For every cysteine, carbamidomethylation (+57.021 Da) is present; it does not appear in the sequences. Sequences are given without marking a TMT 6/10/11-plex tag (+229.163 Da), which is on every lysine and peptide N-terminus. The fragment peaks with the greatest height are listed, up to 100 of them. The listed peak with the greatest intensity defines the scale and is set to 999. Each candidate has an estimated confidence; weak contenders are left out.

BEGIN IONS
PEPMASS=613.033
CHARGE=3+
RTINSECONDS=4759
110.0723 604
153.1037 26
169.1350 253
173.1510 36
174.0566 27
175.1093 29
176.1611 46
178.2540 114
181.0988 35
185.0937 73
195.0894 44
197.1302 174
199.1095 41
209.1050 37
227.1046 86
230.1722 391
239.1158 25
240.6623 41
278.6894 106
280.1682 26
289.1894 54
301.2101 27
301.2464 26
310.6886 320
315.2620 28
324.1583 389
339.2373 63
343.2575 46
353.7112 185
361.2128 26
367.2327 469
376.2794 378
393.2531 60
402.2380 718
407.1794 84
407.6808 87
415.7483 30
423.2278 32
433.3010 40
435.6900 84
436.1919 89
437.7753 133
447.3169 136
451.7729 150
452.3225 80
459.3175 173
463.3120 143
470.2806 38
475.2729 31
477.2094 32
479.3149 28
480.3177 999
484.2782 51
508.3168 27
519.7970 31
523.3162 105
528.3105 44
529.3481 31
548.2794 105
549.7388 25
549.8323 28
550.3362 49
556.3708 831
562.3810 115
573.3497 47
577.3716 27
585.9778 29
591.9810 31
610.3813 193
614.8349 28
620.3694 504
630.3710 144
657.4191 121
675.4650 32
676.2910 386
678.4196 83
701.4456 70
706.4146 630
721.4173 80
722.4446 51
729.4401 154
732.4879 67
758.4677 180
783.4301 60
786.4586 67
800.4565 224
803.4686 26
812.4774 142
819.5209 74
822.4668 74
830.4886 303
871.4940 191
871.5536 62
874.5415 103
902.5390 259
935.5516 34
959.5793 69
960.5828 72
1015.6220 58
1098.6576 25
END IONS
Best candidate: HLPEPVITTPM(ox)K [0.98]
Modified residues: oxidation on M11
Chemical formula: C78[13C]8H143N17[15N]2O22S
Theoretical neutral mass: 1836.0585 Da
Cleavages seen: 11 of 11
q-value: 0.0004
Observed mass: 1836.077 Da
Cleavage: one end was not made by the enzyme
Interpreted peaks:
  110.0723 imm(H)
  169.1350 PV-CO internal
  181.0988 TP-H2O internal
  197.1302 PV internal
  199.1095 TP internal
  227.1046 PE internal
  230.1722 whole tag
  240.6623 b2^2
  278.6894 y3-CH4SO^2
  289.1894 b3^2
  310.6886 y3^2
  324.1583 PEP internal
  339.2373 a1
  353.7112 b4^2
  361.2128 y4^2
  367.2327 b1
  376.2794 y1
  402.2380 b5^2
  423.2278 PEPV internal
  451.7729 b6^2
  452.3225 a2
  459.3175 y2-CH4SO
  480.3177 b2
  508.3168 b7^2
  523.3162 y2
  549.8323 b8-H2O^2
  556.3708 y3-CH4SO
  577.3716 b3
  620.3694 y3
  657.4191 y4-CH4SO
  678.4196 a4
  706.4146 b4
  721.4173 y4
  758.4677 y5-CH4SO
  803.4686 b5
  822.4668 y5
  871.5536 y6-CH4SO
  874.5415 a6
  902.5390 b6
  935.5516 y6
  1015.6220 b7
  1098.6576 b8-H2O

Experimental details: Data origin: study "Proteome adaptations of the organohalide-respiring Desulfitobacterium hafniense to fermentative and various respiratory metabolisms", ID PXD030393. organism=Desulfitobacterium hafniense DCB-2. Experimental condition: strain: DCB-2; material: cells; extract: OFF-Gel peptide fraction; fraction: 09. The proteins underwent trypsin digestion. Run on Orbitrap Fusion Lumos, fragmented with HCD.